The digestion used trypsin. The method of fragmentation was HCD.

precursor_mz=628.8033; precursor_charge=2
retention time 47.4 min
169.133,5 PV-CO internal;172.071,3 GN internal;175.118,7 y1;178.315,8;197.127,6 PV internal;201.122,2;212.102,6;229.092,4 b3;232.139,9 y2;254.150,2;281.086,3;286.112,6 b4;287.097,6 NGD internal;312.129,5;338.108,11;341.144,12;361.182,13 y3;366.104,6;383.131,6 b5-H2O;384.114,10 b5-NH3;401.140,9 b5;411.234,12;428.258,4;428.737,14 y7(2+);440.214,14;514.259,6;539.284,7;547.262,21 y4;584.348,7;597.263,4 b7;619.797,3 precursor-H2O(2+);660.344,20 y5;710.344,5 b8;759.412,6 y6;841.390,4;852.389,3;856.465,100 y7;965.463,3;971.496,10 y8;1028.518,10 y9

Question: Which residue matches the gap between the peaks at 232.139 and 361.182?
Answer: The difference is 129.043, which corresponds to glutamate (E), residue mass 129.043.

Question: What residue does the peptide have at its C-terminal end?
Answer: The residue is arginine (R).

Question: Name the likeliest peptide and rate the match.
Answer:
* GGNGDPVLWEGR: confident, 99%

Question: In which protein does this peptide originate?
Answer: S1/P1 nuclease (Rt10032_c12g4905, A0A511KKI1, Rhodotorula toruloides), residues 165 to 176 (not unique: other genes encoding it, 2).

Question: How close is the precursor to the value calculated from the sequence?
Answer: theoretical_mz=628.8046; error=-2.0 ppm.

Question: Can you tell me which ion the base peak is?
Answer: m/z 856.465: y7, the last 7 residues (PVLWEGR), charge 1+.

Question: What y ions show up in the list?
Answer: y1, y2, y3, y4, y5, y6, y7, y8 and y9.